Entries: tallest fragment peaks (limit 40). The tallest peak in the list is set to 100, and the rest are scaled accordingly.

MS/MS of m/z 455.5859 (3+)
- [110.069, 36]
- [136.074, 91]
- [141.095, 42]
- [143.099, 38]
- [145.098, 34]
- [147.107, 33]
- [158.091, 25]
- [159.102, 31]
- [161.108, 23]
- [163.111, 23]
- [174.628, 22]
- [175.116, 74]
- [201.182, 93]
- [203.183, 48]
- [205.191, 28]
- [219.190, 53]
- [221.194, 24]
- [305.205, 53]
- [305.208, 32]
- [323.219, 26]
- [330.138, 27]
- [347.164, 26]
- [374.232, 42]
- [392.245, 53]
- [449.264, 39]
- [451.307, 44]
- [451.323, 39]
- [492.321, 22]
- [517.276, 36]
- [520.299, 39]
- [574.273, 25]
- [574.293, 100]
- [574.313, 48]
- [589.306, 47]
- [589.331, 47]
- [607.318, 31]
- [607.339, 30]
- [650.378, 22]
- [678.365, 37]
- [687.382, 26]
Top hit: [iTRAQ8plex]-SGASALGGIGDR
Assignment confidence: 99%
Modifications: an iTRAQ 8-plex tag on the N-terminus
Precursor mass error: -0.3 ppm
Explained intensity: 36%
Backbone bonds with an ion: 9 of 11
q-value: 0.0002
Neutral mass: 1363.736 Da
Annotated peaks: 574.293 is y6+, 175.116 is y1+, 392.245 is b1+, 589.331 is b4-H2O+, 449.264 is b2+, 520.299 is b3+, 678.365 is b5+, 517.276 is y5+, 607.339 is b4+, 330.138 is y3-NH3+, 347.164 is y3+, 687.382 is y7+, 158.091 is y1-NH3+, 650.378 is a5+

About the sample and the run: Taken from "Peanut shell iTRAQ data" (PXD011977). Biological source: Arachis hypogaea. The sample: run type: fraction series; material: shell; extract: high-pH reversed-phase peptide fraction; itraq channels: mixed treatment conditions. Enzyme used for proteolysis: trypsin. Tandem mass spectra were obtained on TripleTOF 5600.